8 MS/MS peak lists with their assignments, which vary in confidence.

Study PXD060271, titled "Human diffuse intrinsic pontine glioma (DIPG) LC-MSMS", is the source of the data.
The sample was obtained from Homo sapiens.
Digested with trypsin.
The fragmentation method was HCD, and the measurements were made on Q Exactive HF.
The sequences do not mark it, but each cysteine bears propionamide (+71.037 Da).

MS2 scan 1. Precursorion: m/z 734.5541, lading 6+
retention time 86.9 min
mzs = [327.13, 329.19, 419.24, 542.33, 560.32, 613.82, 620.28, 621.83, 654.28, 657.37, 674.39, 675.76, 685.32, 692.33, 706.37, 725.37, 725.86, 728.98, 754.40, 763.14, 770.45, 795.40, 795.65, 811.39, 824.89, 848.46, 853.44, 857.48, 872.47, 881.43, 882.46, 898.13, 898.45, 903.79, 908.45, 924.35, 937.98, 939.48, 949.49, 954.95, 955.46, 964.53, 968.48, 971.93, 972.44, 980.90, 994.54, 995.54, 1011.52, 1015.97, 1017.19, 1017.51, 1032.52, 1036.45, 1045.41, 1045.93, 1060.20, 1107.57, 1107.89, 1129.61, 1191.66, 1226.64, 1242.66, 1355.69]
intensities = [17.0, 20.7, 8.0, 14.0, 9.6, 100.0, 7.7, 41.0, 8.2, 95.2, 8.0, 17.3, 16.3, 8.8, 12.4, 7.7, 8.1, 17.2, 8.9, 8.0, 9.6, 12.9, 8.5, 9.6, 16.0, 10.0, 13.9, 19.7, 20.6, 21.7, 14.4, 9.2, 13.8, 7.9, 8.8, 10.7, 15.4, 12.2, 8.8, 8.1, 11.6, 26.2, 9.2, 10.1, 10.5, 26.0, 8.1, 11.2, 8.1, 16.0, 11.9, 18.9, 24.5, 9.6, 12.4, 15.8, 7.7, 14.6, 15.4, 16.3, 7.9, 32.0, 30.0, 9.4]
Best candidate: EAWEEKPINTALSAEHRPENLHGVPGWQAALLSLPGITNR (prob. 0.60) or anything else (prob. 0.40)
Ions assigned: {"329.19": "y6^2", "542.33": "y10^2", "560.32": "y5", "657.37": "y6", "770.45": "y7", "857.48": "y8", "903.79": "b24^3"}

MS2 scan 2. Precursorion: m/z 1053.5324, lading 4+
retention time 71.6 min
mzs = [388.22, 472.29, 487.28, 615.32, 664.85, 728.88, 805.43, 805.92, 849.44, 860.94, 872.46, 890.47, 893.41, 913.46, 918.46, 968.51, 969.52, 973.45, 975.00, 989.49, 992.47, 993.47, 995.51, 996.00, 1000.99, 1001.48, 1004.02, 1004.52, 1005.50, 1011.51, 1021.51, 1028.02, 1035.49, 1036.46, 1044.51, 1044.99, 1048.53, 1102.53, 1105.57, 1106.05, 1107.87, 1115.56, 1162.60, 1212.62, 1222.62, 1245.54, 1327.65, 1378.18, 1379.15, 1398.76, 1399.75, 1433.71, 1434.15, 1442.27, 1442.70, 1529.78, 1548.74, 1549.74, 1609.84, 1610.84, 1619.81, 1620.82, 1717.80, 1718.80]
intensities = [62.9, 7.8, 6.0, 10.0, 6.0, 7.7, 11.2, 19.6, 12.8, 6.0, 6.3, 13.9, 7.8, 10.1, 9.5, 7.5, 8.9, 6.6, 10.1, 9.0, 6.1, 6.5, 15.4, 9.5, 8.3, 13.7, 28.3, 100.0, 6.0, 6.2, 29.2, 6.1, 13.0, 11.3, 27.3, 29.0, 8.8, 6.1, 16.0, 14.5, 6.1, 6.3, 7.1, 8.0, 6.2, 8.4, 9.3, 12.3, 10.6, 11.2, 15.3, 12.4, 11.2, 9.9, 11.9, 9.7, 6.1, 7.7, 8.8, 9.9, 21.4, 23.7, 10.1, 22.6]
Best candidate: HKPELSPTPQNVQTDDTLNFLDTCDLHTEHIKPSLR (prob. 0.90)
Formula: C182H288N52O61S
Matched intensity: 29%
Bond coverage: 15 of 35
Ions assigned: {"472.29": "y4", "615.32": "b11^2", "664.85": "b12^2", "728.88": "b13^2", "860.94": "y14^2", "872.46": "b8-18", "890.47": "b8", "918.46": "y15^2", "969.52": "b9-18", "975.00": "y16^2", "1001.48": "b18^2", "1044.51": "b27^3", "1048.53": "y17^2", "1105.57": "y18^2", "1107.87": "y28^3", "1212.62": "y20^2", "1327.65": "y22^2", "1378.18": "y23^2", "1433.71": "y24-17^2", "1548.74": "y26^2", "1619.81": "y13", "1620.82": "y13 M+1"}

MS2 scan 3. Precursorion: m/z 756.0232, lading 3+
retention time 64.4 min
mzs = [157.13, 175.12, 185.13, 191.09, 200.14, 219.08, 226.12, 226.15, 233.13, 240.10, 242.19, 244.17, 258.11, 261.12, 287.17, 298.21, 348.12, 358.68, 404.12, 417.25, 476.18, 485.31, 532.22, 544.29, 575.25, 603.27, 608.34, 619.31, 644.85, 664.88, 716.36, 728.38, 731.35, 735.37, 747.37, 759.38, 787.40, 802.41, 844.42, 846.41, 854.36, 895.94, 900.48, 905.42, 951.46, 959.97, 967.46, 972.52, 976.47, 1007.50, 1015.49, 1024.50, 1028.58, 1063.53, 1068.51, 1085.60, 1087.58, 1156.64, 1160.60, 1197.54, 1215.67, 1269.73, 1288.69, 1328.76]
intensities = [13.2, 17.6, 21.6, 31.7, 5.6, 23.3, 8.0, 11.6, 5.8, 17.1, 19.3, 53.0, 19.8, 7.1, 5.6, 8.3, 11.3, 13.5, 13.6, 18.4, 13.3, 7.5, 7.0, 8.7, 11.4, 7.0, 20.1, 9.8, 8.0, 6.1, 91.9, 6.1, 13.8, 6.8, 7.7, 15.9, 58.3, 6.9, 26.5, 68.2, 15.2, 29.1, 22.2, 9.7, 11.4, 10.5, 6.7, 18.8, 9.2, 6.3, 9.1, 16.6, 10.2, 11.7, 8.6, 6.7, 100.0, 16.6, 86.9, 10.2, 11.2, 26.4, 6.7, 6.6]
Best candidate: SMEQVCGGDKPYIAPSDLER (prob. 0.99)
Formula: C95H152N26O34S2
Matched intensity: 58%
Bond coverage: 13 of 19
Ions assigned: {"157.13": "internal IA-28", "175.12": "y1", "185.13": "internal IA", "191.09": "a2", "219.08": "b2", "226.15": "internal KP", "233.13": "internal PY-28", "240.10": "internal EQ-18", "258.11": "internal EQ", "261.12": "internal PY", "348.12": "b3", "358.68": "y6^2", "404.12": "internal CGGD", "417.25": "y3", "476.18": "b4", "575.25": "b5", "619.31": "y5", "644.85": "y11^2", "716.36": "y6", "759.38": "y14^2", "787.40": "y7", "846.41": "y15^2", "895.94": "y16^2", "900.48": "y8", "951.46": "y17-17^2", "959.97": "y17^2", "1015.49": "y18-18^2", "1024.50": "y18^2", "1160.60": "y10", "1288.69": "y11"}

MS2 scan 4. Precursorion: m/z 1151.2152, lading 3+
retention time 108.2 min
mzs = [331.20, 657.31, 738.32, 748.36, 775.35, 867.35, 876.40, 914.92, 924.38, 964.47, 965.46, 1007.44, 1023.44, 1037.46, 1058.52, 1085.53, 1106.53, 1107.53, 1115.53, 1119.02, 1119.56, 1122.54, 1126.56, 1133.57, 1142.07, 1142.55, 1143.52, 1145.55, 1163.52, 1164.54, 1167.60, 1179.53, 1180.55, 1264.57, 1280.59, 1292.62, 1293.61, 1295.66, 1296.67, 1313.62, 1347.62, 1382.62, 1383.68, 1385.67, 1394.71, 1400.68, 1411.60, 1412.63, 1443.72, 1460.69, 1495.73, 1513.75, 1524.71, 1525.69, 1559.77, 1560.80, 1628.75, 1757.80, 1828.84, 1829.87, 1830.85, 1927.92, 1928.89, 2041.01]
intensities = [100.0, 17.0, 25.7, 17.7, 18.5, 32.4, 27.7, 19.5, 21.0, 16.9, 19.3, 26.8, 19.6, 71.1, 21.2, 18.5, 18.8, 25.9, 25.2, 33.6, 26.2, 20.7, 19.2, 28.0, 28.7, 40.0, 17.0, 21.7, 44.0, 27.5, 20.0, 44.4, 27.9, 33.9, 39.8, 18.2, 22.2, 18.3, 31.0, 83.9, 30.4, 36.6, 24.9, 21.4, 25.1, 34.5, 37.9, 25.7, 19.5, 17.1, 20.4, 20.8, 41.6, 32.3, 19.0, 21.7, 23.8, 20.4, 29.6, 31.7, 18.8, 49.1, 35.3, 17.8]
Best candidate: (pyro)-QENHFVEGLLYSLDEAVIM(ox)TGVMTDEAEPSK (prob. 0.70) or (pyro)-QENHFVEGLLYSLDEAVIMTGVM(ox)TDEAEPSK (prob. 0.20)
Ions assigned (best match): {"331.20": "y3", "657.31": "b11^2", "738.32": "b6", "748.36": "b13-18^2", "775.35": "y7", "867.35": "b7", "876.40": "y8", "914.92": "b16^2", "924.38": "b8", "964.47": "b17^2", "1007.44": "y9", "1037.46": "b9", "1085.53": "b19-18^2", "1145.55": "p-17^3", "1163.52": "y11", "1164.54": "b21-18^2", "1264.57": "y12", "1313.62": "b11", "1382.62": "b12-18", "1411.60": "y13", "1460.69": "y14-64", "1495.73": "b13-18", "1513.75": "b13", "1524.71": "y14", "1628.75": "b14", "1757.80": "b15", "1828.84": "b16", "1927.92": "b17", "2041.01": "b18"}

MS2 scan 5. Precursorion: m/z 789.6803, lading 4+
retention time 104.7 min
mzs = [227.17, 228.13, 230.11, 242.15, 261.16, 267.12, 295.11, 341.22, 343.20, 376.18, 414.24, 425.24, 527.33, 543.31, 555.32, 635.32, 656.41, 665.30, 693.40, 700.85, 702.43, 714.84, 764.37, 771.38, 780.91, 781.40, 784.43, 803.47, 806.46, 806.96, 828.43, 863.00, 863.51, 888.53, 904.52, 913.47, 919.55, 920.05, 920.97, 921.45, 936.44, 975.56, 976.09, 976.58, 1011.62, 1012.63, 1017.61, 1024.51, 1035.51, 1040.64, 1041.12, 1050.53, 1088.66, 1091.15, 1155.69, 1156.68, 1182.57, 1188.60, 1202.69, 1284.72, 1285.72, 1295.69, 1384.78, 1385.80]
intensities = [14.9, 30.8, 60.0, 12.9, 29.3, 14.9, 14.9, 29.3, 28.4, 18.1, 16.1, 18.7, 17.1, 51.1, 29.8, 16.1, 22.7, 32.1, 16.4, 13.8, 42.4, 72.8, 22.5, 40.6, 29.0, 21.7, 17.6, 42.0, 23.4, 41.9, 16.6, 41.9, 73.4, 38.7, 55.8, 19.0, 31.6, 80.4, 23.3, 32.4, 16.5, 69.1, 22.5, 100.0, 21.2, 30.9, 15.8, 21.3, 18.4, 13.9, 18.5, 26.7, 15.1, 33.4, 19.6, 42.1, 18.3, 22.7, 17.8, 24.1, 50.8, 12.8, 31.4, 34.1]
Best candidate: IHFDM(ox)HGFLTNVILADLNLSVSPFLLGR (prob. 0.90)
Formula: C146H227N37O39S
Matched intensity: 17%
Bond coverage: 8 of 27
Ions assigned: {"665.30": "b11^2", "702.43": "y6", "714.84": "b12^2", "771.38": "b13^2", "888.53": "y8", "975.56": "y9", "1088.66": "y10", "1202.69": "y11"}

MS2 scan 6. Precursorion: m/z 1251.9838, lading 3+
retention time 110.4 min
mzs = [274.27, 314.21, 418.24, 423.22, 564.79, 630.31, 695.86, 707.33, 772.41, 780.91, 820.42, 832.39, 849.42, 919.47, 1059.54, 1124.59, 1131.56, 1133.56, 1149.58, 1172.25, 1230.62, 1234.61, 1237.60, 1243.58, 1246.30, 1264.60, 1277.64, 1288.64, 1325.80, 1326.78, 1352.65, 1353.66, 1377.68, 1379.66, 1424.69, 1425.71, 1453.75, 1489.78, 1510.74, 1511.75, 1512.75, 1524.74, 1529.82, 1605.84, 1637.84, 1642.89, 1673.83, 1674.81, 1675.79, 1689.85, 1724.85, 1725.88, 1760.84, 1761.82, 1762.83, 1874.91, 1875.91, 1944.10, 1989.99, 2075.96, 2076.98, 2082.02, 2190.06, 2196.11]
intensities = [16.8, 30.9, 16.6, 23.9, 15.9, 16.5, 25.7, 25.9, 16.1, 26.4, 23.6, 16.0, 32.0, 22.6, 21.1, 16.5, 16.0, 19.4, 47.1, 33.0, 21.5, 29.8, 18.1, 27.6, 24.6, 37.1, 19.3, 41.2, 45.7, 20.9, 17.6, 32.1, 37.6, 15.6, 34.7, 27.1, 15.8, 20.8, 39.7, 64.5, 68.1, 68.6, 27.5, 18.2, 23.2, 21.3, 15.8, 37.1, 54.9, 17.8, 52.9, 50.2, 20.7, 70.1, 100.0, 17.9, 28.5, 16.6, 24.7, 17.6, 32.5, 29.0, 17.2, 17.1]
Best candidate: (pyro)-QIHNQDLPLSM(ox)IVAIDEISLFLDTEVLSSDDRK (prob. 0.90)
Formula: C164H265N41O57S
Matched intensity: 27%
Bond coverage: 13 of 32
Ions assigned: {"314.21": "internal ISL", "418.24": "y3", "707.33": "y6", "820.42": "y7", "832.39": "b7", "919.47": "y8", "1124.59": "y20-18^2", "1131.56": "y10-18", "1133.56": "y20^2", "1149.58": "y10", "1246.30": "p-17^3", "1264.60": "y11", "1377.68": "y12", "1524.74": "y13", "1637.84": "y14", "1724.85": "y15", "2082.02": "y18"}

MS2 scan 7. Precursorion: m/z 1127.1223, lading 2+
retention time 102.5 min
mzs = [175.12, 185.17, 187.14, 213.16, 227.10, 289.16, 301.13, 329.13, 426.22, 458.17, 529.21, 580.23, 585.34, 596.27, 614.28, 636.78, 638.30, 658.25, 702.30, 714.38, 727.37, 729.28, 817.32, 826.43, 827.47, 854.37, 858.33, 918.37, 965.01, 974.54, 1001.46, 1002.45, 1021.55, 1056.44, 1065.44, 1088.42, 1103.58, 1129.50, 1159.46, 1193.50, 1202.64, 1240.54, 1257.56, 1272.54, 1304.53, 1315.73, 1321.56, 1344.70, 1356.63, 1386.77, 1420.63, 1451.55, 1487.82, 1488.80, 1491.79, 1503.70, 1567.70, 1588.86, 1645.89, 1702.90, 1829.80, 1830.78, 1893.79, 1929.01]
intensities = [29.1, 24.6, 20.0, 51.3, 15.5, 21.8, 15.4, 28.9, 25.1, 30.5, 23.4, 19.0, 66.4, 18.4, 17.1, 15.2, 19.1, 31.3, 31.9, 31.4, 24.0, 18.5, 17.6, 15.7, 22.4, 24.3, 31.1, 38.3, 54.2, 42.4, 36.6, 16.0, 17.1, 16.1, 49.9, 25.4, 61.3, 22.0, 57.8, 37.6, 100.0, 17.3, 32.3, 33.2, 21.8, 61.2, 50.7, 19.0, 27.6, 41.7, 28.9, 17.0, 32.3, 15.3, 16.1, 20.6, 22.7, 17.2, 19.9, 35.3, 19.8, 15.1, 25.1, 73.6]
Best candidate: LVGIHELFLFNFYPFLQR (prob. 0.90)
Formula: C113H161N25O24
Matched intensity: 11%
Bond coverage: 5 of 17
Ions assigned: {"175.12": "y1", "185.17": "a2", "213.16": "b2", "585.34": "b10^2", "1344.70": "y10", "1491.79": "y11"}

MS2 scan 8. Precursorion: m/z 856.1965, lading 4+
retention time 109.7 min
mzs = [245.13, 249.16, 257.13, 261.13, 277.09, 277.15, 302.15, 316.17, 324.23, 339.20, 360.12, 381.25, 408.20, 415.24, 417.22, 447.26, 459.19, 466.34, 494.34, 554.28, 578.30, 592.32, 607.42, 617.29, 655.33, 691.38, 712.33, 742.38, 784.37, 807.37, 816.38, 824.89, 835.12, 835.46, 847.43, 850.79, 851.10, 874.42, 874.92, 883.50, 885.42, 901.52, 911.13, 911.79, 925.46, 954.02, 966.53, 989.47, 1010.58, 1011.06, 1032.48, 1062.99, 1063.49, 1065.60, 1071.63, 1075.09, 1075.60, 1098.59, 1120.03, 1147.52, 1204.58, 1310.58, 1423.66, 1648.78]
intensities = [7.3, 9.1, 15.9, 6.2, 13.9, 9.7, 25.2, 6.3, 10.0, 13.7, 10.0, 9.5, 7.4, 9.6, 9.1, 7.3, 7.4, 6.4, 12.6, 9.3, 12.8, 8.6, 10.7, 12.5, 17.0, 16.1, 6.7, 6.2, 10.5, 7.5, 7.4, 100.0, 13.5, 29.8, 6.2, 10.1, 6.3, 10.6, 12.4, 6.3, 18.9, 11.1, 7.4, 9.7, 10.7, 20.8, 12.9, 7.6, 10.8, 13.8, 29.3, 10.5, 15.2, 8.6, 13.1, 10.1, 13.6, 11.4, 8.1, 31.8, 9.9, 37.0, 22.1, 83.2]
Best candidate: VAMLYLPLIGIIM(ox)ETVPQLYDFTETHNQR (prob. 0.99)
Formula: C156H245N37O45S2
Matched intensity: 72%
Bond coverage: 20 of 28
Ions assigned: {"245.13": "internal ML", "249.16": "internal LY-28", "261.13": "internal IM(ox)", "277.09": "internal M(ox)E", "277.15": "internal LY", "302.15": "b3", "316.17": "internal AML", "324.23": "internal LPL", "339.20": "internal PQL", "381.25": "internal PLIG", "408.20": "internal MLY", "415.24": "b4", "417.22": "y3", "494.34": "internal PLIGI", "554.28": "y4", "578.30": "b5", "607.42": "internal PLIGII", "617.29": "internal PQLYD", "655.33": "y5", "691.38": "b6", "712.33": "y11^2", "784.37": "y6", "816.38": "y13-17^2", "824.89": "y13^2", "874.42": "y14^2", "874.92": "y14^2 M+1", "883.50": "b8-18", "885.42": "y7", "901.52": "b8", "911.13": "y23^3", "989.47": "y16^2", "1032.48": "y8", "1062.99": "y17^2", "1063.49": "y17^2 M+1", "1071.63": "b10", "1147.52": "y9", "1204.58": "y20^2", "1310.58": "y10", "1423.66": "y11", "1648.78": "y13"}